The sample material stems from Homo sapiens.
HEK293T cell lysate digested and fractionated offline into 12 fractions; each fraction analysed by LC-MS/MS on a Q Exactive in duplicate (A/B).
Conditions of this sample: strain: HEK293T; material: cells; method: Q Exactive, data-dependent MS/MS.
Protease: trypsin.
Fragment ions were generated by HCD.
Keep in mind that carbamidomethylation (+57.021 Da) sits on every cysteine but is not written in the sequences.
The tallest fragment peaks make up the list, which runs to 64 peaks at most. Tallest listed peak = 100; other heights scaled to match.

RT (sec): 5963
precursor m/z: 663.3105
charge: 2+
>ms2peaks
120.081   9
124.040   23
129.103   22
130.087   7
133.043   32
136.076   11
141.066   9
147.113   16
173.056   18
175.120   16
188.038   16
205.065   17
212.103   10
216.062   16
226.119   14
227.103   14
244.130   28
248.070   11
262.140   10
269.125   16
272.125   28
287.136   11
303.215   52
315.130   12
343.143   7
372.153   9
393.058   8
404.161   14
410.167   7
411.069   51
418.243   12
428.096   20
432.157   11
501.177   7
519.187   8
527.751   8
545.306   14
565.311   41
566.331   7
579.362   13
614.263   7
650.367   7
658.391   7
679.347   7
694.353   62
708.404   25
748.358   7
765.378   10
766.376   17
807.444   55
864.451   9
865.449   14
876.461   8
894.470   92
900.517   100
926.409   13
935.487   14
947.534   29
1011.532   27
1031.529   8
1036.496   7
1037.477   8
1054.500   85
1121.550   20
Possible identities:
  N[Deamidated]GVCSLEFDRK - 99%
PTMs: deamidation on N1; Molecular formula: C55H88N16O20S; Precursor mass error: -1.3 ppm; Intensity explained: 50%; Bond coverage: 9 of 10; Taxon: Homo sapiens
Peak identities: 894.470 y7, 1054.500 y8, 694.353 y5, 807.444 y6, 303.215 y2, 565.311 y4, 133.043 imm. C(cam), 272.125 b3, 244.130 a3, 129.103 y1-18, 173.056 b2, 147.113 y1, 404.161 a4, 418.243 y3, 432.157 b4, 248.070 internal CS, 120.081 imm. F, 519.187 b5, 527.751 y8^2+, 1037.477 y8-17, 876.461 y7-18, 130.087 y1-17, 614.263 b6-18, 1036.496 y8-18, 501.177 b5-18